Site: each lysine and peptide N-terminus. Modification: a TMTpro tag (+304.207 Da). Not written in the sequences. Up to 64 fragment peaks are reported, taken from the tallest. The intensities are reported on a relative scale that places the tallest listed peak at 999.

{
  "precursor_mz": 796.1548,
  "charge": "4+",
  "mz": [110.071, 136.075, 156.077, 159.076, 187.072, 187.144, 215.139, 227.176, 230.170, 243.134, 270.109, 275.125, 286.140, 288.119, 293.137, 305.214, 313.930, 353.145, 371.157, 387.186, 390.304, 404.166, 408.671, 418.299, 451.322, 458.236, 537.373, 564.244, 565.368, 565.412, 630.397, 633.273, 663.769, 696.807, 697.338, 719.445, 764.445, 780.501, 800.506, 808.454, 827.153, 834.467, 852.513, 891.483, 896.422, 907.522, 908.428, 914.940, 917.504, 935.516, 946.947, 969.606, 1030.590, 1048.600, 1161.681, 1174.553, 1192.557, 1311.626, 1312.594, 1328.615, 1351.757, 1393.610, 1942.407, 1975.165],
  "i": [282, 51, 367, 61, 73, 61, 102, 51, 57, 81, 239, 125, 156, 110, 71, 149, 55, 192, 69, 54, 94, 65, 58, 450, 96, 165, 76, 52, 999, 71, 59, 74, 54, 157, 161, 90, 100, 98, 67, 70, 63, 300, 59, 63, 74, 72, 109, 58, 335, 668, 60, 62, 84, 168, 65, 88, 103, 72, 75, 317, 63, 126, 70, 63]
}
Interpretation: IFPGDTILETGEVIPPM[Oxidation]RDFPDQHH, very likely, 90%
Mods: oxidation on M17
Theoretical neutral mass: 3180.5875 Da
Precursor mass error: +0.8 ppm
Explained intensity: 70%
Bonds covered: 11 of 24
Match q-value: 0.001
Protein: NADH dehydrogenase [ubiquinone] 1 beta subcomplex subunit 6 (Ndufb6, Q3UIU2)
Position in protein: 104-128
Taxon: Mus musculus
Residues the ladder does not order: P3-G4, E9-I14, P15-F20, P21-Q23
Peak identities:
565.368 b2
935.516 b6
418.299 b1
156.077 y1
917.504 b6-H2O
1328.615 y11-CH4SO
834.467 b5
110.071 immonium H
270.109 internal PGD
1048.600 b7
696.807 y11^2
286.140 internal GEV
305.214 intact tag
275.125 y2-H2O
288.119 internal ETG
215.139 internal TI
390.304 a1
719.445 b4
1030.590 b7-H2O
243.134 internal LE
537.373 a2
633.273 y5
187.072 internal GE
907.522 a6
293.137 y2
371.157 internal PGDT
1161.681 b8
404.166 y3-NH3
159.076 internal TG
187.144 internal TI-CO
387.186 internal GDTI
227.176 internal IL

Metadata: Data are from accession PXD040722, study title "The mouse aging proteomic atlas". Material from Mus musculus was analysed. Experimental condition: strain: C57BL/6J; genotype: wild type; mixed in run: ages 6, 15, 24 and 30 months. The digesting enzyme was trypsin. Data acquired on Orbitrap Fusion Lumos.